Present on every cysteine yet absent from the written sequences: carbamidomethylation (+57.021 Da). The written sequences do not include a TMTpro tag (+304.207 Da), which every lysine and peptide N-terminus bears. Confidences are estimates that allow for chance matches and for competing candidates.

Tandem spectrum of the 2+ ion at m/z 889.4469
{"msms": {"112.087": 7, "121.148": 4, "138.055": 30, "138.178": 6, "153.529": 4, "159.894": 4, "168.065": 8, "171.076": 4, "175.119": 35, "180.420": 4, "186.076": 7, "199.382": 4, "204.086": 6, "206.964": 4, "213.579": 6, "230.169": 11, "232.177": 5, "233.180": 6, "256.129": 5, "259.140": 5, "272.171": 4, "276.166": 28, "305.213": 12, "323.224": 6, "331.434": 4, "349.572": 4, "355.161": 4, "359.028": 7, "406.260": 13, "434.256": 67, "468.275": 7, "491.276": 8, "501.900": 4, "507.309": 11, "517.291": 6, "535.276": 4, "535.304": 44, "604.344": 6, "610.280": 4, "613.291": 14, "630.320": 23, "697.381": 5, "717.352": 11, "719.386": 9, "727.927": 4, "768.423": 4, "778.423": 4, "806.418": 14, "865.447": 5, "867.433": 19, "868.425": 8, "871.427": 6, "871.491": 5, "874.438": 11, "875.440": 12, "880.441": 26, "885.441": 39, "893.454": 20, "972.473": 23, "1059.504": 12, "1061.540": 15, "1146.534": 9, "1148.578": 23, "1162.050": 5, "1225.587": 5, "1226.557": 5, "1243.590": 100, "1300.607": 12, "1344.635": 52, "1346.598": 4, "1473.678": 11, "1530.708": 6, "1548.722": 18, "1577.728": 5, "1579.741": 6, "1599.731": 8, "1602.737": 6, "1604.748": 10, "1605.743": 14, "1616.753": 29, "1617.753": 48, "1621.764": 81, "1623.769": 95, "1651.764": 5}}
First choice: ETPSSSPASPQETR
Probability correct: 99%
Other candidates: -
Modified residues: only the fixed ones
Monoisotopic mass: 1776.8815 Da
Error: -1.2 ppm
Bonds covered: 10 of 13
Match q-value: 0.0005
Source protein: Sorbin and SH3 domain-containing protein 1 (SORBS1, Q9BX66)
Location: 81-94
Protein's organism: Homo sapiens
Interpreted peaks: 1243.590 y12+ | 434.256 b1+ | 1344.635 y13+ | 535.304 b2+ | 885.441 y8+ | 175.119 y1+ | 276.166 y2+ | 880.441 precursor-H2O++ | 1148.578 b9+ | 972.473 y9+ | 630.320 y5+ | 893.454 b6+ | 867.433 y8-H2O+ | 1061.540 b8+ | 613.291 y5-NH3+ | 806.418 b5+ | 406.260 a1+ | 305.213 tag ion | 1059.504 y10+ | 875.440 b6-H2O+ | 717.352 y6+ | 507.309 a2+ | 719.386 b4+ | 1146.534 y11+ | 112.087 imm. R-NH3 | 517.291 b2-H2O+ | 1226.557 y12-NH3+ | 256.129 int. SPA | 1225.587 y12-H2O+ | 259.140 y2-NH3+ | 778.423 a5+ | 610.280 int. PASPQE | 355.161 int. PQE

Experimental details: The sample was taken from Homo sapiens. Cleavage enzyme: trypsin. Instrument and fragmentation method: Orbitrap Exploris 480, HCD.